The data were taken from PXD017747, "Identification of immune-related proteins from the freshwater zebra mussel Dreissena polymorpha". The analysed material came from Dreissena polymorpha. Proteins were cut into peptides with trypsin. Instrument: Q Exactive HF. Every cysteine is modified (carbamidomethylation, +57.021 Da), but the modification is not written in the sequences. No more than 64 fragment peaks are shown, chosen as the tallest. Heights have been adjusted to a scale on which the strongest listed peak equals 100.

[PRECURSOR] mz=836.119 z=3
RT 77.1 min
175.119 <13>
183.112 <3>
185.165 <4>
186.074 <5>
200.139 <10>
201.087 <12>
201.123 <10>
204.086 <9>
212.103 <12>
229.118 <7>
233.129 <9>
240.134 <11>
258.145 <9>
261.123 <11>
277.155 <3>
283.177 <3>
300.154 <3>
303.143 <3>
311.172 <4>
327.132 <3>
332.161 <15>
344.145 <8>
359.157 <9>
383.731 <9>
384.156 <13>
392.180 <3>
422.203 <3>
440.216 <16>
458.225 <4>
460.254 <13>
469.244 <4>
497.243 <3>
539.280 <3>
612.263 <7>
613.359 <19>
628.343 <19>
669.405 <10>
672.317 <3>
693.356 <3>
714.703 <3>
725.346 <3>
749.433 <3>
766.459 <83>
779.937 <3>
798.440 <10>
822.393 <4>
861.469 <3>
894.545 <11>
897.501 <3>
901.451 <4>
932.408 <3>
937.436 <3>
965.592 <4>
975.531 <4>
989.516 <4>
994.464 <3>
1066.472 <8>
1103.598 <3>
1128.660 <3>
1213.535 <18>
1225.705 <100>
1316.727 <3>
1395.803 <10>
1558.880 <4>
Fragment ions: {"175.119": "y(1)", "669.405": "y(6)", "766.459": "y(7)", "383.731": "y(7)++", "894.545": "y(8)", "965.592": "y(9)", "1128.660": "y(10)", "1225.705": "y(11)", "613.359": "y(11)++", "1395.803": "y(13)", "1558.880": "y(14)", "779.937": "y(14)++", "861.469": "y(15)++", "975.531": "y(17)++", "258.145": "b(3)", "458.225": "b(5)", "672.317": "b(7)", "749.433": "y(7)-NH3", "240.134": "b(3)-H2O", "311.172": "b(4)-H2O", "440.216": "b(5)-H2O", "539.280": "b(6)-H2O", "200.139": "internal AK", "201.087": "internal AE", "201.123": "internal EV-CO", "229.118": "internal EV", "233.129": "internal PY-CO", "261.123": "internal PY", "277.155": "internal IY", "300.154": "internal AEV", "327.132": "internal YY", "332.161": "internal PYA", "344.145": "internal EVD", "359.157": "internal GTAE", "384.156": "internal YYG", "392.180": "internal DIY", "460.254": "internal PYAK", "497.243": "internal IYYG"}
Assignment: VGTAEVDIYYGIPYAKPPLGNLR
Match confidence: secure
Alternative assignments: none found
PTMs: none
Matched intensity: 76%
Bonds covered: 14 of 22
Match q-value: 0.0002